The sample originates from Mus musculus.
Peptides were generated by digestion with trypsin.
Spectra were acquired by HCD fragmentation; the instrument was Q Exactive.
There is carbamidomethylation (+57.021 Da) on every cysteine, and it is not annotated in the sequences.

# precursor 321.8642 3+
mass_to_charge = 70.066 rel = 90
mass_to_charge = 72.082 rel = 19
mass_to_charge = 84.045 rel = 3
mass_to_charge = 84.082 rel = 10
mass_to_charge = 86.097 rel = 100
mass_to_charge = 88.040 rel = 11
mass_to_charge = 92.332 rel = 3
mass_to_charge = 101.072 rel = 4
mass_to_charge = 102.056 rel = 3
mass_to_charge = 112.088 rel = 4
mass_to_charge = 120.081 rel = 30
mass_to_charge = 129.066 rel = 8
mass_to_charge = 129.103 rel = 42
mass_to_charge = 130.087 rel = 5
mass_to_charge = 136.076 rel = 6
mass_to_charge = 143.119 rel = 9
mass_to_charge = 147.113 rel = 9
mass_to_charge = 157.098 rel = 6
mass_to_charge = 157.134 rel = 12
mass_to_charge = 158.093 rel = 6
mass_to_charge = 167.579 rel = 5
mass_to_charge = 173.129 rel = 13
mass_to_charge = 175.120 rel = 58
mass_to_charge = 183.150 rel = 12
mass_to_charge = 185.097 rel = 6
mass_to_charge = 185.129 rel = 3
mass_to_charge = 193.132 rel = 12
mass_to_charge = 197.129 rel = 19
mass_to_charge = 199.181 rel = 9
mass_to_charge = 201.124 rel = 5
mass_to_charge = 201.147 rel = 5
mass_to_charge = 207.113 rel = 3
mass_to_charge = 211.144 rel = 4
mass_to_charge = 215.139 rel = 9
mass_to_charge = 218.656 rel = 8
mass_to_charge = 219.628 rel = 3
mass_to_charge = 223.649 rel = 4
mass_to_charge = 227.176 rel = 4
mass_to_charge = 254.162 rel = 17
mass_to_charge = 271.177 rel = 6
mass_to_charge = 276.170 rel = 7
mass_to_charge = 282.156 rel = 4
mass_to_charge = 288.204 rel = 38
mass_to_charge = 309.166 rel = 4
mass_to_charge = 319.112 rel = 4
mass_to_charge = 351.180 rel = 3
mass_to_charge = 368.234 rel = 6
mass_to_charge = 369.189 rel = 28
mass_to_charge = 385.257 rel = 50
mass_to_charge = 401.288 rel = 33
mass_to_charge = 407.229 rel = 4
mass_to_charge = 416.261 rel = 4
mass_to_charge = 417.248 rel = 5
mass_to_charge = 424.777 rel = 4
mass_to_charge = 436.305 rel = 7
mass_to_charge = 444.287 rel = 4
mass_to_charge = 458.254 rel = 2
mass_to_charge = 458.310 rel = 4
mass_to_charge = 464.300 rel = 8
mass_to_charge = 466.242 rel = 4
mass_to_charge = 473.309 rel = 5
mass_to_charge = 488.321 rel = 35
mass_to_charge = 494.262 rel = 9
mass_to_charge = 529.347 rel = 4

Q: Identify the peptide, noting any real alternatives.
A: DPRPLPIR (very strong)

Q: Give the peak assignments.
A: 70.066 (Imm-P); 86.097 (Imm-L/I); 88.040 (a1); 112.088 (Imm-R-NH3); 158.093 (y1-NH3); 175.120 (y1); 183.150 (int. PL-CO); 185.097 (b3 2+); 193.132 (y3 2+); 211.144 (int. PL); 254.162 (int. PR); 271.177 (y2-NH3); 288.204 (y2); 351.180 (b3-H2O); 368.234 (y3-NH3); 369.189 (b3); 385.257 (y3); 416.261 (y7-NH3 2+); 424.777 (y7 2+); 464.300 (int. PRPL); 466.242 (b4)